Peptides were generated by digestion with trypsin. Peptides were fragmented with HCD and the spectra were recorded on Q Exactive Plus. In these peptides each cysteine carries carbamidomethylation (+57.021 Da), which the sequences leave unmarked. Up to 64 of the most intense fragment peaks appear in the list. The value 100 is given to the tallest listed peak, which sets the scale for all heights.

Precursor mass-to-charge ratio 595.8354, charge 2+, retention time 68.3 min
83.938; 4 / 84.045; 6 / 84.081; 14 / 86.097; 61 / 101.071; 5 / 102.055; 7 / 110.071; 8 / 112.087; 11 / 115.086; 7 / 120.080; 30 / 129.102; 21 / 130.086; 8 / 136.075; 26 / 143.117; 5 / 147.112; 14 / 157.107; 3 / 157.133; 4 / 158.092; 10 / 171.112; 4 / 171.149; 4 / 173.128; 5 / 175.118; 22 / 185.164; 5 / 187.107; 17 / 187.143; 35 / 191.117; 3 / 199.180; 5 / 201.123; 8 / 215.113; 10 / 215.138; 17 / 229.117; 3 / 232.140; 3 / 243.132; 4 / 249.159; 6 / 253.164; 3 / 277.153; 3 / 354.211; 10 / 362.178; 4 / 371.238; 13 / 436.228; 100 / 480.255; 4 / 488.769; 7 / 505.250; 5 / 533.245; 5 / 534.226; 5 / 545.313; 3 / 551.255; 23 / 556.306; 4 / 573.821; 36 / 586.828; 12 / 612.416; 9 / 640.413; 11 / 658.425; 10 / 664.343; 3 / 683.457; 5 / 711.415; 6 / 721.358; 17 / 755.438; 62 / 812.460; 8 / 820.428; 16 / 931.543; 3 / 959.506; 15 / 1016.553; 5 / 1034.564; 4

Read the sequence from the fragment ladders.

Precursor m/z 595.8354 at 2+ works out to 1189.656 Da neutral mass.

y ladder (C-terminus first), start = water + proton (19.018):
y1 175.118: +156.100 = R
y2 232.140: +57.022 = G
y4 436.228: +204.088 = a gap that fits F + G (order open)
y5 551.255: +115.027 = maybe D
y6 664.343: +113.088 = L/I
y7 721.358: +57.015 = G
y8 820.428: +99.070 = V
Gap between the last y ion and the whole peptide (MH+): 370.24 = an unread stretch

b ions, from the N-terminus, starting at a proton (1.007):
b2 215.138: +214.131 = a gap that fits L/I + T (order open)
b3 371.238: +156.100 = R
b(n) 640.413: +269.175 = a gap that fits L/I + R (order open)
b(n) 755.438: +115.025 = maybe D
b(n) 812.460: +57.022 = G
b(n) 1016.553: +204.093 = a gap that fits F + G (order open)
Going from the last b ion to the whole peptide (MH+ minus water): 156.10 = R

Between the cleavages of b 812.460 and y 232.140, by the precursor mass: 147.07 = F

That gives (214.131 Da)RVGL(115.025 Da)GFGR; these steps do not settle the rest. I and L are not distinguished.

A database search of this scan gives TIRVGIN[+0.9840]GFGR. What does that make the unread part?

214.131 = TI (calculated 214.132)
115.025 = N[+0.9840] (calculated 115.027)
Whole peptide: calculated 1189.657 Da, measured 1189.656.

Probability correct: 99%
Peak labels: y1 = 175.118, y2 = 232.140, y4 = 436.228, y5 = 551.255, y6 = 664.343, y7 = 721.358, y8 = 820.428, y9^2 = 488.769, y10^2 = 545.313, b2 = 215.138, b3 = 371.238, b6 = 640.413, b7 = 755.438, b8 = 812.460, b10 = 1016.553, y1-18 = 157.107, y1-17 = 158.092, y2-17 = 215.113, y3-17 = 362.178, y5-17 = 534.226, y9-17 = 959.506, y9-17^2 = 480.255, b3-17 = 354.211, a2 = 187.143, a6 = 612.416, precursor-18^2 = 586.828, internal-GI-28 = 143.117, internal-GI = 171.112, internal-IN[+0.9840]-28 = 201.123, internal-IN[+0.9840] = 229.117, immonium L/I = 86.097, immonium R-17 = 112.087, immonium F = 120.080